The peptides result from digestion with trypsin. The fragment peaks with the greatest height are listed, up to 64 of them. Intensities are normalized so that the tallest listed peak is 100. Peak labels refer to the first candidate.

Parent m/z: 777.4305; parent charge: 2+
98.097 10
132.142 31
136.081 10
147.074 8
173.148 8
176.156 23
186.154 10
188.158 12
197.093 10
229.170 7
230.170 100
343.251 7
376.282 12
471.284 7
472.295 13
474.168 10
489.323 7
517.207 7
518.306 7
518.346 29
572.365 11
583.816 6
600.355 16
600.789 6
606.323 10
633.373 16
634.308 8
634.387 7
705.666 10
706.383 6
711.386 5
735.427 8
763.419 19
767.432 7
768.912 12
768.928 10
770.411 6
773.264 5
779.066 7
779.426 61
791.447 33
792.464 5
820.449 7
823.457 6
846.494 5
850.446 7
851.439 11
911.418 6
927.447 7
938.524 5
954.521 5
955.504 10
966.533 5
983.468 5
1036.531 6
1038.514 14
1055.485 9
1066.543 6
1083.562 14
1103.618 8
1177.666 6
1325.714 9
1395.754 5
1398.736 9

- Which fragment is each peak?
  376.282 = y1; 518.346 = y3; 633.373 = y4; 791.447 = y6; 954.521 = y7; 343.251 = b1; 472.295 = b2; 600.355 = b3; 763.419 = b4; 850.446 = b5; 1036.531 = b7; 572.365 = a3; 735.427 = a4; 768.912 = precursor-NH3^2+; 230.170 = intact tag

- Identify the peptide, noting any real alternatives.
  1. [TMT6plex]-IEQYSADAAK[TMT6plex] (99%)